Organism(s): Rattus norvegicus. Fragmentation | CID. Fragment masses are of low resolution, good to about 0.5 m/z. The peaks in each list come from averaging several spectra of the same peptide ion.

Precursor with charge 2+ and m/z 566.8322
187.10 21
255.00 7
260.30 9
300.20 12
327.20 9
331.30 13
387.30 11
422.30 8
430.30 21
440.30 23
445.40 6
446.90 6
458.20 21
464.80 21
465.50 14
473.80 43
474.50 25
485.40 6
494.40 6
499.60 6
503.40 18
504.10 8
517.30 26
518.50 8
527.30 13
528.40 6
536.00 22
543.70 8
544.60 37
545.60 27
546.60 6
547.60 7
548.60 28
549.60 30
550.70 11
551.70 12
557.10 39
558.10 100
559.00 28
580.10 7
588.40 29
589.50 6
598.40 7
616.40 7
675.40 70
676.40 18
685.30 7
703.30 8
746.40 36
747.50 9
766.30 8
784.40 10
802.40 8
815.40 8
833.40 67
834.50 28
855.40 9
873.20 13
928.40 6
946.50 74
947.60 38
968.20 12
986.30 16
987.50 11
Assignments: {"y2": 260.30, "y3": 331.30, "y4": 430.30, "y5": 517.30, "y6": 588.40, "y7": 675.40, "y8": 746.40, "y9": 833.40, "y10": 946.50, "y10²⁺": 473.80, "b2": 187.10, "b3": 300.20, "b4": 387.30, "b5": 458.20, "b7": 616.40, "b8": 703.30, "b9": 802.40, "y9-H2O": 815.40, "b5-H2O": 440.30, "b6-H2O": 527.30, "b7-H2O": 598.40, "b8-H2O": 685.30, "b9-H2O": 784.40, "b10-H2O": 855.40, "p-H2O²⁺": 558.10, "b6-H2O+i": 528.40, "y6+i": 589.50, "y7+i": 676.40, "y8+i": 747.50, "y9+i": 834.50, "y10+i": 947.60}
Top candidate: SVLSASASVALK
Probability: 0.99
Elemental formula: C49H89N13O17
Share of listed intensity explained: 61%